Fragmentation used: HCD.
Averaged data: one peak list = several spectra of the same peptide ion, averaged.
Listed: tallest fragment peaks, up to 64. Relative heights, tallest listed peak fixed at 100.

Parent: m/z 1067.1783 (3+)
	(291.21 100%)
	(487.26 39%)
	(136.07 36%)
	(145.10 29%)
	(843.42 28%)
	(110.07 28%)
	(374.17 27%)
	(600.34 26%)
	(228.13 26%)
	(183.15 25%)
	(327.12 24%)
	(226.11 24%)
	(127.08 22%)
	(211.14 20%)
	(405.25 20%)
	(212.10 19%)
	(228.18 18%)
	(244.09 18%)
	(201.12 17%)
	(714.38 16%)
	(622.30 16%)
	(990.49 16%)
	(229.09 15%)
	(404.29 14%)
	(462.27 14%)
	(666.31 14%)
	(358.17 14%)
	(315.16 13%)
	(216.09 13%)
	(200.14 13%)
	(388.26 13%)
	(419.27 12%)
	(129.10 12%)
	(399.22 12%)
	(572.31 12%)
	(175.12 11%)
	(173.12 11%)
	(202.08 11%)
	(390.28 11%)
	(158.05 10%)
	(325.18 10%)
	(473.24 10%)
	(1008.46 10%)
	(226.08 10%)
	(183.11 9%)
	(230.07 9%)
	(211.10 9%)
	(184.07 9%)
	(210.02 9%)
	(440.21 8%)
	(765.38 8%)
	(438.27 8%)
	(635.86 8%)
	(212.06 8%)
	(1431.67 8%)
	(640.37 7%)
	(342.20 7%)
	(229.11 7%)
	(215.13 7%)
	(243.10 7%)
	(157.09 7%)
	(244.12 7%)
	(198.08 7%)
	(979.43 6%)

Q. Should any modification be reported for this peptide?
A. Yes. The peptide carries the following: an iTRAQ 4-plex tag on the N-terminus, carbamidomethylation on C22 and an iTRAQ 4-plex tag on K25.

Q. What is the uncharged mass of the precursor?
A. In daltons, 3198.513, from (m/z − 1.00728) × 3.

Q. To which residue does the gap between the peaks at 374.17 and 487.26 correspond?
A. A gap of 113.09 fits leucine or isoleucine (L/I), residue mass 113.08.

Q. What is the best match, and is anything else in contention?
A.
#1 (+144.10)-NDLINEFFTNSDTLPLNQNNEC(+57.02)GNK(+144.10) [0.99]

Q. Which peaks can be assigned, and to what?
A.
- y1, 291.21
- y2, 405.25
- y3, 462.27
- y4, 622.30
- y7, 979.43
- y11, 1431.67
- b2, 374.17
- b3, 487.26
- b4, 600.34
- b5, 714.38
- b6, 843.42
- b7, 990.49
- int(PLN), 325.18
- int(DLI), 342.20
- cleaved tag, 145.10

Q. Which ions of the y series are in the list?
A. y1, y2, y3, y4, y7 and y11.

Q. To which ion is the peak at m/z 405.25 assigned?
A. mz=405.25; ion=y2; description=the last 2 residues (NK), charge 1+

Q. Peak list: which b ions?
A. b2, b3, b4, b5, b6 and b7.